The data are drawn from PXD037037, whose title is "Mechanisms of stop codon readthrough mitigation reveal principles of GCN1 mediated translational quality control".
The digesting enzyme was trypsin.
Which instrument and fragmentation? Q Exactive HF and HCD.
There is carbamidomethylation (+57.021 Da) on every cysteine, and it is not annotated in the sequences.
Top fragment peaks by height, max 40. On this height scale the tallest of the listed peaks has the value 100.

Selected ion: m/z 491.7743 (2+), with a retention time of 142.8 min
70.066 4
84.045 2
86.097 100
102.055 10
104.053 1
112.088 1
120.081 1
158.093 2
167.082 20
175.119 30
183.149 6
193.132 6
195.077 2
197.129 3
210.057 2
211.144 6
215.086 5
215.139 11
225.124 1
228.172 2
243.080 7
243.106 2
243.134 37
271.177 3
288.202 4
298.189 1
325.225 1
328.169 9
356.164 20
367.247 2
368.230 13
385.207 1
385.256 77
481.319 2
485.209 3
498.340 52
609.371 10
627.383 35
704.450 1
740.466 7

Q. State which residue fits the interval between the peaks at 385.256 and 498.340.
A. The residue matching the gap of 113.084 is leucine or isoleucine (L/I), residue mass 113.084.

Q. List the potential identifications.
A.
1. [Gln->pyro-Glu]-QMLELPLR (very high, 99%)

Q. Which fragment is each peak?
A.
70.066 → Imm-P
84.045 → a(1)
86.097 → Imm-L/I
102.055 → Imm-E
104.053 → Imm-M
112.088 → Imm-R-NH3
158.093 → y(1)-NH3
175.119 → y(1)
183.149 → internal-LP-CO
211.144 → internal-LP
215.086 → a(2)
215.139 → internal-LE-CO
225.124 → internal-LE-H2O
243.080 → b(2)
243.134 → internal-LE
271.177 → y(2)-NH3
288.202 → y(2)
328.169 → a(3)
356.164 → b(3)
367.247 → y(3)-H2O
368.230 → y(3)-NH3
385.256 → y(3)
485.209 → b(4)
498.340 → y(4)
609.371 → y(5)-H2O
627.383 → y(5)
740.466 → y(6)

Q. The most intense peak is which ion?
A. That peak, m/z 86.097, is Imm-L/I: the immonium ion of leucine or isoleucine.

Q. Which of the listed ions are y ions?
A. y1, y2, y3, y4, y5 and y6.